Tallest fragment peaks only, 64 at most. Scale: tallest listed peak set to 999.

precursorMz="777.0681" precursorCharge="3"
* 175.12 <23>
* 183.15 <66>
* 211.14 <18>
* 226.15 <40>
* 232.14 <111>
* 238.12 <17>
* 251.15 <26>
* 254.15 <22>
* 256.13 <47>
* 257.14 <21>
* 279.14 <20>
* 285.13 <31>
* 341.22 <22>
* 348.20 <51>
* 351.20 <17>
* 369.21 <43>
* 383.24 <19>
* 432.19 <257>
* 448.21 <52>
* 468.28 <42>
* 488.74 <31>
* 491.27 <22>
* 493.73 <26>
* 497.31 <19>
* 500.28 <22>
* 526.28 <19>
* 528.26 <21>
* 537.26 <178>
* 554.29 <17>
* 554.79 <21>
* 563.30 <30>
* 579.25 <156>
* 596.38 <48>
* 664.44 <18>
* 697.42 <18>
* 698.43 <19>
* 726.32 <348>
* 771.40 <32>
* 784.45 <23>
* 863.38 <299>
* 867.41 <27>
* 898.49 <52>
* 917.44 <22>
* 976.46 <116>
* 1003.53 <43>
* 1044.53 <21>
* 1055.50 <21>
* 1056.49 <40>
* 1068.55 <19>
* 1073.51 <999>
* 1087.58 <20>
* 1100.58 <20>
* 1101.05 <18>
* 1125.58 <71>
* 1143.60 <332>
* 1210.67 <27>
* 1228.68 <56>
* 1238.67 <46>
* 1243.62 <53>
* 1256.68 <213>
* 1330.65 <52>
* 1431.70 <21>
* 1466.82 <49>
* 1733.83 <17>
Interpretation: KPGTLVTSNTSGIPIHFMSEGR
Conf.: firm, 99%
Modified residues: none
Formula: C101H165N29O32S
Neutral mass: 2328.182 Da
Order not shown by the fragments: G3-L5, S19-E20
Fragment matches:
* 175.12 = y1
* 183.15 = IP-28 internal
* 211.14 = IP internal
* 226.15 = b2
* 232.14 = y2
* 238.12 = PGT-18 internal
* 251.15 = IH internal
* 256.13 = PGT internal
* 257.14 = HF-28 internal
* 285.13 = HF internal
* 348.20 = PIH internal
* 369.21 = PGTL internal
* 432.19 = y7^2
* 448.21 = y4
* 468.28 = PGTLV internal
* 488.74 = y8^2
* 491.27 = b10-18^2
* 497.31 = b5
* 500.28 = b10^2
* 528.26 = y9-18^2
* 537.26 = y9^2
* 563.30 = b12-18^2
* 579.25 = y5
* 596.38 = b6
* 697.42 = b7
* 726.32 = y6
* 784.45 = b8
* 863.38 = y7
* 867.41 = y16^2
* 898.49 = b9
* 976.46 = y8
* 1055.50 = y9-18
* 1056.49 = y9-17
* 1073.51 = y9
* 1101.05 = y21^2
* 1125.58 = b12-18
* 1143.60 = b12
* 1228.68 = a13
* 1238.67 = b13-18
* 1243.62 = y11
* 1256.68 = b13
* 1330.65 = y12
* 1431.70 = y13
* 1466.82 = b15
* 1733.83 = y16

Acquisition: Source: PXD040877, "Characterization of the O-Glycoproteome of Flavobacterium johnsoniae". The sample was taken from Flavobacterium johnsoniae UW101. Sample conditions: strain: UW101; extract: SDS-PAGE gel bands, trypsin digest. Digestion protease: trypsin. Source instrument: Orbitrap Fusion Lumos.